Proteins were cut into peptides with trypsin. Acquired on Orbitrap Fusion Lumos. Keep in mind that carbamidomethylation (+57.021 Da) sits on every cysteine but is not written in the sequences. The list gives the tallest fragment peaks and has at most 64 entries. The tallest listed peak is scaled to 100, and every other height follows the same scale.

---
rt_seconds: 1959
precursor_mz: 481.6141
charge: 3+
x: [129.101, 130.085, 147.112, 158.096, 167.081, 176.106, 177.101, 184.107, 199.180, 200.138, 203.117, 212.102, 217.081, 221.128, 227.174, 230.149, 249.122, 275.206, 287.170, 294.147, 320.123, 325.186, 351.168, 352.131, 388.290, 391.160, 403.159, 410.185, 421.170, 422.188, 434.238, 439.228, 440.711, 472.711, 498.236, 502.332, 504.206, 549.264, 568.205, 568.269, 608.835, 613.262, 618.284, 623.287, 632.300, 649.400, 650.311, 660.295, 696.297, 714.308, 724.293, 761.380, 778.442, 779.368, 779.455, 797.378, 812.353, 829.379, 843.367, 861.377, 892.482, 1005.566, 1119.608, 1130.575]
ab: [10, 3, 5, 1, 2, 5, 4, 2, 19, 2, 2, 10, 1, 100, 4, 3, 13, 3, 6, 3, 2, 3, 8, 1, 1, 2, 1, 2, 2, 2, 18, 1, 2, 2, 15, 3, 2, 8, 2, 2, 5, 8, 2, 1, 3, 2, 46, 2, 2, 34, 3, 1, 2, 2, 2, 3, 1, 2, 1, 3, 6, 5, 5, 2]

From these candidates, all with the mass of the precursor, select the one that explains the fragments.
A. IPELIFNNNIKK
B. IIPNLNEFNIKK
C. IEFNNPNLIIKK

Answer: B
Counting the matched b and y ions gives 4 for A, 11 for B and 5 for C.

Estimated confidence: confident, 99%
Matched peaks: 199.18 a2; 129.10 y1-H2O; 892.48 y7; 608.84 y10++; 1005.57 y8; 147.11 y1; 1119.61 y9; 227.17 b2; 275.21 y2; 502.33 y4; 130.09 y1-NH3; 649.40 y5; 778.44 y6; 388.29 y3